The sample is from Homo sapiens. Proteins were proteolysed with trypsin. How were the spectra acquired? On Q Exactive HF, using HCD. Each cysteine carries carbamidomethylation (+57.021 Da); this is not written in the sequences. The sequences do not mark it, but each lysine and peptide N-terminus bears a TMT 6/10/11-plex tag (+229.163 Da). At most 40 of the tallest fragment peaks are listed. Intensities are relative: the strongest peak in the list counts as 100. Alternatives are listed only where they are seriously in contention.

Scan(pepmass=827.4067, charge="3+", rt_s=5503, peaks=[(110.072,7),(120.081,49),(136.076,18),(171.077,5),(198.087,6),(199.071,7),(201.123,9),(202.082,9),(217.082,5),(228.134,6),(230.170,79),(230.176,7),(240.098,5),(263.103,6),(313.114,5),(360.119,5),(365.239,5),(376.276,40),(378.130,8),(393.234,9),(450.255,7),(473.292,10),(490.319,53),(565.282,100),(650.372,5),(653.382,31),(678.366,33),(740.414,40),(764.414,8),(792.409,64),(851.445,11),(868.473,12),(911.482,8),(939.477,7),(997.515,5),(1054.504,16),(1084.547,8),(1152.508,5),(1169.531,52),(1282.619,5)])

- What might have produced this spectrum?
  YGDINFDDLNSEQSYNK
ID confidence: firm, 99%
Other possibilities: none

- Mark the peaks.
  376.276 = y1; 490.319 = y2; 653.382 = y3; 740.414 = y4; 868.473 = y5; 997.515 = y6; 1084.547 = y7; 393.234 = b1; 450.255 = b2; 565.282 = b3; 678.366 = b4; 792.409 = b5; 939.477 = b6; 1054.504 = b7; 1169.531 = b8; 1282.619 = b9; 473.292 = y2-NH3; 851.445 = y5-NH3; 1152.508 = b8-NH3; 365.239 = a1; 650.372 = a4; 764.414 = a5; 911.482 = a6; 199.071 = int SE-H2O; 202.082 = int NS; 217.082 = int SE; 228.134 = int IN; 263.103 = int FD; 378.130 = int FDD; 120.081 = immonium F; 136.076 = immonium Y; 230.170 = cleaved tag